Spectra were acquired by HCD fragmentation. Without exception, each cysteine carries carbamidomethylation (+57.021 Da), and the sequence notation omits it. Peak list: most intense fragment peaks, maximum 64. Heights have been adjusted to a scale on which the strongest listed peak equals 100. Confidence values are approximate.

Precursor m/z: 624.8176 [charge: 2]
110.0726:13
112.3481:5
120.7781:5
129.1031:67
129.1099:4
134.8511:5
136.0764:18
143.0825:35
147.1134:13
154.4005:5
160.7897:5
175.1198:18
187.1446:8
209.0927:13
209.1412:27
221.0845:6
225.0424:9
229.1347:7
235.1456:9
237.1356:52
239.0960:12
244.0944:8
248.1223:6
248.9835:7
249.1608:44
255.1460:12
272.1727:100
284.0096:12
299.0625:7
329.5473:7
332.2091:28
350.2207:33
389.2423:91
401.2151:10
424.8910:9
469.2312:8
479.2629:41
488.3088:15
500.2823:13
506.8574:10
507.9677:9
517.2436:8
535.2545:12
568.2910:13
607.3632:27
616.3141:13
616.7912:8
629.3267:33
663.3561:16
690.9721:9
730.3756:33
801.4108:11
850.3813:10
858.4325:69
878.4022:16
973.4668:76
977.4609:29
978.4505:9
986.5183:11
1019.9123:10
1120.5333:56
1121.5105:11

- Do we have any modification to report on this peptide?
  No.

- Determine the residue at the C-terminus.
  The residue is arginine (R).

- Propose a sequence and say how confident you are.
  - KFDGATEVEPR 0.99

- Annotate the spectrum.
  y1 = 175.12, internal-DGA = 244.09, y2-NH3 = 255.15, y2 = 272.17, y3 = 401.22, y4 = 500.28, y5 = 629.33, y6 = 730.38, y7 = 801.41, y8 = 858.43, y9 = 973.47, b9 = 977.46, y10 = 1120.53